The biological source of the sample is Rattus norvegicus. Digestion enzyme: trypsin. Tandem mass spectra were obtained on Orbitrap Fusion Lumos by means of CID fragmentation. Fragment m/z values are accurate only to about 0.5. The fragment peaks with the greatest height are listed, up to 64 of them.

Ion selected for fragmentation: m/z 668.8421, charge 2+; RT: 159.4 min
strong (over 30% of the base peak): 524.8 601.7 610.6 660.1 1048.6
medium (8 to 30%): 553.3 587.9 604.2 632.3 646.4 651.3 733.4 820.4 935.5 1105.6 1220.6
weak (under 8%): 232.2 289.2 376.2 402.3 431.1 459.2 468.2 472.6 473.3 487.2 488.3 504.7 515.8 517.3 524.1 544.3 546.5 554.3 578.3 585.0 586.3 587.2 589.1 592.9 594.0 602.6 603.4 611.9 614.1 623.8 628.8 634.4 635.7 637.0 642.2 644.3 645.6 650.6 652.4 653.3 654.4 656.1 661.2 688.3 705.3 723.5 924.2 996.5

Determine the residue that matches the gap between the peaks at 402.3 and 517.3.
They sit 115.0 apart, and that matches aspartate (D) (residue mass 115.0).

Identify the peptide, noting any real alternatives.
  [+229.1629]-SSDLTSDLGNV, 99%

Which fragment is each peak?
y2 = 232.2 | y4 = 402.3 | y5 = 517.3 | y6 = 604.2 | y7 = 705.3 | b4 = 632.3 | b5 = 733.4 | b6 = 820.4 | b7 = 935.5 | b8 = 1048.6 | b9 = 1105.6 | y6-18 = 586.3 | y6-17 = 587.2 | y7-17 = 688.3 | a2 = 376.2 | precursor-18^2 = 660.1

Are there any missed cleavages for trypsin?
No missed cleavages.

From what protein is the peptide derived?
Acyl-CoA-binding domain-containing protein 5 (Acbd5, A0FKI7), residues 159 to 169; it is shared, with other genes numbering 2.

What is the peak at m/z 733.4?
What appears at m/z 733.4 is b5, namely the first 5 residues (SSDLT), charge 1+.

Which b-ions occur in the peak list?
b4, b5, b6, b7, b8 and b9.